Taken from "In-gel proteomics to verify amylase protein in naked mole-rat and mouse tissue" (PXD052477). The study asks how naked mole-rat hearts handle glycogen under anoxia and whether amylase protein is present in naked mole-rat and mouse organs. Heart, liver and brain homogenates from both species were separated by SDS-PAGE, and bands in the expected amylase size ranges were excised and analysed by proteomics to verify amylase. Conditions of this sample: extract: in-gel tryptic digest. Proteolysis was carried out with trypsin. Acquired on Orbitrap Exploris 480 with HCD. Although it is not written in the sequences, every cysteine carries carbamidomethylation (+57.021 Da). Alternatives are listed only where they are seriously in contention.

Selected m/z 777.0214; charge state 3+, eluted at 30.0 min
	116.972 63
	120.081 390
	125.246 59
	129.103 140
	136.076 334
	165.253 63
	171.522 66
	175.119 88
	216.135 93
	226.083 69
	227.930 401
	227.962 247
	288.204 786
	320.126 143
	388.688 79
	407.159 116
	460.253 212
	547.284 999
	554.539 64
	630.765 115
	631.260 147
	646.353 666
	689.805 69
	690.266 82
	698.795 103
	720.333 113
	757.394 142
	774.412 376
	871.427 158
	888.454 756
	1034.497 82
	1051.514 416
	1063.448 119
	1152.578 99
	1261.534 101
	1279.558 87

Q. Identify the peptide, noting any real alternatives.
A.
1. GDFSKANNNDNTYNQVSGDLR, very high, 99%

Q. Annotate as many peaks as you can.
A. y1 +R = 175.12 | y2 +L = 288.20 | y4 +GD = 460.25 | y5 +S = 547.28 | y6 +V = 646.35 | y7 +Q = 774.41 | y8 +N = 888.45 | y9 +Y = 1051.51 | y10 +T = 1152.58 | b3 +GDF = 320.13 | b4 +S = 407.16 | b7 +KAN = 720.33 | b10 +NND = 1063.45 | y8-17 = 871.43 | y9-17 = 1034.50 | b12-18^2 = 630.77 | b12-17^2 = 631.26 | int(SK) = 216.14 | imm. F = 120.08 | imm. Y = 136.08

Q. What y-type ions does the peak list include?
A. y1, y2, y4, y5, y6, y7, y8, y9 and y10.

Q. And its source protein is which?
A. Fibrinogen alpha chain (Fga, A0AAX6Q9Q5, Heterocephalus glaber), residues 113 to 133; it is shared, with other genes numbering 1.

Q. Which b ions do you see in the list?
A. b3, b4, b7 and b10.